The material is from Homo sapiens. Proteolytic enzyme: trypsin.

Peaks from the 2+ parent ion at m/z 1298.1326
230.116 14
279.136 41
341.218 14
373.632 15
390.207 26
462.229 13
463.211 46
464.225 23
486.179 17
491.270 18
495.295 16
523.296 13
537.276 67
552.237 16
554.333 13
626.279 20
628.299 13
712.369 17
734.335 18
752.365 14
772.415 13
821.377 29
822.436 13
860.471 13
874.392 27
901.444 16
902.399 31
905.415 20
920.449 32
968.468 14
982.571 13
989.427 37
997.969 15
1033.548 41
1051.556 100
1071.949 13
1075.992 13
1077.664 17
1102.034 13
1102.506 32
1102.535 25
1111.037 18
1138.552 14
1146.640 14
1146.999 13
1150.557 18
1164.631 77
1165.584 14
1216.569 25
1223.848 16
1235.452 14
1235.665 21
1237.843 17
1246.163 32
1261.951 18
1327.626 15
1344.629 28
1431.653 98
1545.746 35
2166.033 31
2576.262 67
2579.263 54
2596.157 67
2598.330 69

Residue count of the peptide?
The peptide has 23 residues.

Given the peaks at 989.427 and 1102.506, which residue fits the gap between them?
The spacing comes out at 113.079. That corresponds to leucine or isoleucine (L/I), residue mass 113.084.

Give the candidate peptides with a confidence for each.
VYLFDNSVILSGANLSDSYFTNR [99%]

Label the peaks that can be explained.
390.207 (y3); 495.295 (a4); 523.296 (b4); 537.276 (y4); 752.365 (b6); 821.377 (b7-H2O); 902.399 (y7); 920.449 (b8-H2O); 989.427 (y8); 1033.548 (b9-H2O); 1051.556 (b9); 1102.034 (y20-NH3^2); 1102.506 (y9); 1102.535 (y20-NH3^2+i); 1146.640 (b10-H2O); 1164.631 (b10); 1216.569 (y10); 1344.629 (y12); 1431.653 (y13)

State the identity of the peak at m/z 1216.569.
The signal at m/z 1216.569 corresponds to y10, namely the last 10 residues (NLSDSYFTNR), charge 1+.

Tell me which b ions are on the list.
b4, b6, b9 and b10.

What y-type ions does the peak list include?
y3, y4, y7, y8, y9, y10, y12 and y13.

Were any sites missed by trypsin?
There are none.